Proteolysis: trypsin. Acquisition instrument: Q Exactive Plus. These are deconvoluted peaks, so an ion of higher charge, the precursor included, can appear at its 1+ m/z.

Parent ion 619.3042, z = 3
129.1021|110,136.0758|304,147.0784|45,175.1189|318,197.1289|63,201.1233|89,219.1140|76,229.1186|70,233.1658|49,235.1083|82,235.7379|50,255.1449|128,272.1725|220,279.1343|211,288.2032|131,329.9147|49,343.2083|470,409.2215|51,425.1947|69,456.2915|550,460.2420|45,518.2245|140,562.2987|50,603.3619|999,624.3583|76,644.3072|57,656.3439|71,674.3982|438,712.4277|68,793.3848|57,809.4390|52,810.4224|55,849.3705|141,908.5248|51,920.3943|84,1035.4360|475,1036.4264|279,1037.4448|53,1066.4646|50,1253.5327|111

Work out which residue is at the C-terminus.
Arginine (R).

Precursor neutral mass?
Neutral mass: 1854.891 Da; formula: (m/z − 1.00728) × 3.

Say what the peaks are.
175.12 [y1], 219.11 [b4 2+], 255.14 [y2-NH3], 272.17 [y2], 343.21 [y3], 425.19 [b8 2+], 456.29 [y4], 460.24 [y8-NH3 2+], 518.22 [b10 2+], 603.36 [y5], 674.40 [y6], 849.37 [b8], 920.39 [b9], 1035.44 [b10], 1253.53 [b12]

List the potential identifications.
- LADHPDEAADFAFLAPR | firm, 99%

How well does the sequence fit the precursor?
The computed m/z is 619.3040; the error is therefore +0.4 ppm.

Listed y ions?
y1, y2, y3, y4, y5 and y6.

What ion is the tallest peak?
The peak at m/z 603.3619 comes from y5, that is, the last 5 residues (FLAPR), charge 1+.